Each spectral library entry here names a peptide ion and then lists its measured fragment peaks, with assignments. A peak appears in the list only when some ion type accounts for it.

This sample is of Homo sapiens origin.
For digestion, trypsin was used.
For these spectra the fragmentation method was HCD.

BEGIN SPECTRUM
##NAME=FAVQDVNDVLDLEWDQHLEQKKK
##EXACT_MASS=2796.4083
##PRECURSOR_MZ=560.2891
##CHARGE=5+
m/z,INTENSITY,assignment
120.081,64,immonium F
129.102,56,y1-H2O
159.092,36,immonium W
187.108,42,DV-CO internal
191.118,27,a2
201.123,72,LD-CO internal
215.103,20,DV internal
219.113,45,b2
229.118,48,LD internal
230.077,39,ND internal
275.208,19,y2
318.181,21,b3
329.146,25,DVN internal
343.161,26,VQD internal
358.161,8,DLE internal
403.302,7,y3
414.196,7,AVQD internal
444.171,6,DVND internal
446.240,13,b4
519.806,13,y8^2
577.319,25,y9^2
660.335,15,b6
660.405,12,y5
661.845,13,y10-NH3^2
670.359,100,y10^2
725.876,30,y11-H2O^2
734.880,76,y11^2
791.421,65,y12^2
839.932,12,y13-H2O^2
840.430,16,y13-NH3^2
848.936,89,y13^2
889.404,31,b8
905.478,45,y14^2
910.553,13,y7
955.010,8,y15^2
1021.583,4,y8-NH3
1038.604,9,y8
1153.634,12,y9
1339.711,7,y10
1468.752,2,y11
END SPECTRUM
How sure: 0.99

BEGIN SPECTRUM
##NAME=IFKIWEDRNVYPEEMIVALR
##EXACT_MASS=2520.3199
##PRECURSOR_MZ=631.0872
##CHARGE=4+
m/z,INTENSITY,assignment
120.081,100,immonium F
136.076,79,immonium Y
175.119,50,y1
227.103,24,PE internal
233.165,19,a2
356.145,27,PEE internal
359.240,42,y3
389.255,5,b3
458.309,94,y4
487.185,5,PEEM internal
502.339,8,b4
568.961,5,y14^3
571.393,44,y5
651.352,15,b10^2
702.434,17,y6
732.885,18,b11^2
831.482,14,y7
845.933,11,b13^2
910.455,12,b14^2
910.952,18,b14^2+i
960.521,5,y8
1057.573,5,y9
1204.617,4,y19^2
1301.697,6,b10
1436.774,5,a11
1464.758,17,b11
END SPECTRUM
How sure: 0.99

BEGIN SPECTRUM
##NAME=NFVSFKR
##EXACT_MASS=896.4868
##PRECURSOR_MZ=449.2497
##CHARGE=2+
m/z,INTENSITY,assignment
120.080,84,immonium F
175.118,68,y1
234.123,93,a2
262.118,25,b2
318.695,8,y5^2
361.187,8,b3
392.229,9,y6^2
537.313,90,y4
636.381,100,y5
783.452,10,y6
END SPECTRUM
How sure: 0.95

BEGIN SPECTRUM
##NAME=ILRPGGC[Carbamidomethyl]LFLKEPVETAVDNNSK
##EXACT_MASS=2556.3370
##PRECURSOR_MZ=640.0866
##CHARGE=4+
m/z,INTENSITY,assignment
120.080,43,immonium F
129.101,53,y1-H2O
169.132,27,PV-CO internal
197.127,16,PV internal
199.179,14,a2
227.174,7,b2
234.143,13,y2
242.185,9,LK internal
326.169,16,EPV internal
338.664,7,y6^2
348.185,12,y3
377.703,15,b7^2
383.274,19,b3
434.244,13,b8^2
445.201,7,y4-NH3
454.262,9,KEPV internal
462.227,31,y4
507.778,16,b9^2
518.294,9,FLKE internal
560.227,11,y5-NH3
577.254,99,y5
594.369,7,b6
676.321,100,y6
683.884,25,b12-H2O^2
692.887,64,b12^2
741.413,34,b13^2
747.357,46,y7
754.397,35,b7
790.946,26,b14^2
839.487,15,a8
848.405,38,y8
855.469,15,b15^2
867.481,33,b8
959.436,11,y9-H2O
977.447,16,y9
986.554,10,a9
1014.549,33,b9
1099.638,19,a10
1127.631,56,b10
1173.567,13,y11
1255.730,10,b11
1284.606,2,y12-H2O
1302.614,3,y12
1356.781,3,a12
1384.768,13,b12
END SPECTRUM
How sure: 0.99